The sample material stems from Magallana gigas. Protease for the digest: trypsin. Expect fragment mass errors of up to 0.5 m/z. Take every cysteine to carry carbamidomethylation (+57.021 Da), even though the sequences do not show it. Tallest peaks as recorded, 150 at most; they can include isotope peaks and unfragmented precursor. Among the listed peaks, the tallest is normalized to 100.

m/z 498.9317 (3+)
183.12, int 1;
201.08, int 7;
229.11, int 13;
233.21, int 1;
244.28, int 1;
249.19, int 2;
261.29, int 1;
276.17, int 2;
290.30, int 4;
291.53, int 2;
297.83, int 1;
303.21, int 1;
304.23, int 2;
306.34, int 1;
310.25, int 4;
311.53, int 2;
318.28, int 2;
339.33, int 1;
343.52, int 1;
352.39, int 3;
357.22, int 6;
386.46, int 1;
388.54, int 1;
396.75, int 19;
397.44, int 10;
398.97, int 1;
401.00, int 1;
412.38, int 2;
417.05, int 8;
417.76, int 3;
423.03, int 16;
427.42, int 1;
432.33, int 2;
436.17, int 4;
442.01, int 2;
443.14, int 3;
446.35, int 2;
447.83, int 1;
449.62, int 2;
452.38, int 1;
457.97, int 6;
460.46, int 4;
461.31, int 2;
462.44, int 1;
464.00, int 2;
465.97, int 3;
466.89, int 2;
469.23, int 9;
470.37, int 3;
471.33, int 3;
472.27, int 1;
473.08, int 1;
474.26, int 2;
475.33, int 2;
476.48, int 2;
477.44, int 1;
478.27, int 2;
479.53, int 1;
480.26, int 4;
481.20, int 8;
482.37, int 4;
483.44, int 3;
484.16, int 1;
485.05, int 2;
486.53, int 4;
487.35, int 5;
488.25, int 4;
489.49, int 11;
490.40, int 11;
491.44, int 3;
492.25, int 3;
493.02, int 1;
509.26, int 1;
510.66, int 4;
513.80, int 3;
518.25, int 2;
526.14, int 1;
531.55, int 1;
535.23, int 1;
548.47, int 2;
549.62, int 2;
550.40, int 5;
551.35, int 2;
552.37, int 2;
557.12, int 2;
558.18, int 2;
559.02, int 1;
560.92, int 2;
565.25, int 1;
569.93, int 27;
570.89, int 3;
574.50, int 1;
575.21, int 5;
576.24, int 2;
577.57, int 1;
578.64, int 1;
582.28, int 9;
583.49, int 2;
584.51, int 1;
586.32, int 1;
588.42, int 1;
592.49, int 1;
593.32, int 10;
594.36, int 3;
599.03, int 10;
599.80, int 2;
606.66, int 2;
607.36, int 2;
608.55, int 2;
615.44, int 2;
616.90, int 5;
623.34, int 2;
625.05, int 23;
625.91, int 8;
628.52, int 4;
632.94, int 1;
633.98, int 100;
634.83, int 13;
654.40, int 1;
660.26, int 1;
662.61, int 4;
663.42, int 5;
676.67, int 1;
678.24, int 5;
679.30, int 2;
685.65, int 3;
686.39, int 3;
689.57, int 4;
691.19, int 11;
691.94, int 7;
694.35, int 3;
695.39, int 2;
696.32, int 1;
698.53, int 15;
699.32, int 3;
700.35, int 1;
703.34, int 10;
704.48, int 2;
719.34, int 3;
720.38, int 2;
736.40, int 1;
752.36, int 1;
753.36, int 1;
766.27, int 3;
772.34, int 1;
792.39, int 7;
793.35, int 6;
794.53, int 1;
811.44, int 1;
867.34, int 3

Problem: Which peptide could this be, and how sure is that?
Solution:
1) VEQMSKPILYMR	99%

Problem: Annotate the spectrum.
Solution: 201.08 -> a2; 229.11 -> b2; 357.22 -> b3; 396.75 -> y6 2+; 423.03 -> y10 3+; 469.23 -> y3; 470.37 -> y3 isotope; 513.80 -> b9 2+; 569.93 -> y9 2+; 575.21 -> b5; 576.24 -> b5 isotope; 582.28 -> y4; 625.05 -> y10-H2O 2+; 633.98 -> y10 2+; 698.53 -> y11 2+; 703.34 -> b6; 704.48 -> b6 isotope; 792.39 -> y6